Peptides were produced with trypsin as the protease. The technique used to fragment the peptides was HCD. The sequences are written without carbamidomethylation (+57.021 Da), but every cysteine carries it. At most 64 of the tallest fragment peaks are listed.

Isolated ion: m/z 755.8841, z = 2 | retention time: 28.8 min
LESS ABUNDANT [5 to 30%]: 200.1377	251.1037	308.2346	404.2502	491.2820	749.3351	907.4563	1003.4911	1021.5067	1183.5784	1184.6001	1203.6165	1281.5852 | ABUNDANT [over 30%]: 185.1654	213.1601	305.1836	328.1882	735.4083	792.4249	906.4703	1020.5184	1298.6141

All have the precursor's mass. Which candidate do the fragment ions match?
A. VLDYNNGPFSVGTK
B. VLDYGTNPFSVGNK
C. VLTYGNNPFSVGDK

It is A, VLDYNNGPFSVGTK. The number of matched b and y ions is 11 for A, 5 for B and 2 for C.

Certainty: 0.99
Peak assignments: 185.1654 a2+, 213.1601 b2+, 305.1836 y3+, 328.1882 b3+, 404.2502 y4+, 491.2820 y5+, 735.4083 y7+, 792.4249 y8+, 906.4703 y9+, 1003.4911 y10-NH3+, 1020.5184 y10+, 1183.5784 y11+, 1281.5852 y12-NH3+, 1298.6141 y12+